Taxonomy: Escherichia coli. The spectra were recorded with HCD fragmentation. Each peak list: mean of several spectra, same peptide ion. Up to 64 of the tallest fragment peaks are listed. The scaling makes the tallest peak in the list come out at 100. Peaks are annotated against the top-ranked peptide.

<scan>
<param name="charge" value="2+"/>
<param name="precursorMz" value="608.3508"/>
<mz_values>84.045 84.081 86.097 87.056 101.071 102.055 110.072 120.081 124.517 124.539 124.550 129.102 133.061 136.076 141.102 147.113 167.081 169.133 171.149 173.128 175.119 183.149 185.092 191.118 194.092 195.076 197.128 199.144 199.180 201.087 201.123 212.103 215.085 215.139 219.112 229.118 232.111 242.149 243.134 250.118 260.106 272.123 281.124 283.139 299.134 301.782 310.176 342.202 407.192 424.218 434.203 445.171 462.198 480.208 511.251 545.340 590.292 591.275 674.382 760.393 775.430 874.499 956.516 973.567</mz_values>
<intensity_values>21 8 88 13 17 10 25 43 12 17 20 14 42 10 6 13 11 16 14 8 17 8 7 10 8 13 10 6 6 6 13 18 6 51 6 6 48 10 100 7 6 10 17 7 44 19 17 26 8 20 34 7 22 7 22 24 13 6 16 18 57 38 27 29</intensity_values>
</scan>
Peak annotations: 175.12 [y1 +R]; 545.34 [y5]; 674.38 [y6 +E]; 775.43 [y7 +T]; 874.50 [y8 +V]; 973.57 [y9 +V]; 243.13 [b2 +LE]; 342.20 [b3 +V]; 215.14 [a2]; 84.05 [immonium E-H2O]; 86.10 [immonium L/I]; 102.06 [immonium E]
Call: LEVVTEGVLTR
Assignment confidence: 99%
Modifications: none | Calculated monoisotopic mass: 1214.6871 Da | Bonds covered: 6 of 10 | From protein: ATP-dependent RNA helicase HrpB (hrpB, P37024) | Protein positions: 96-106 | Protein's organism: Escherichia coli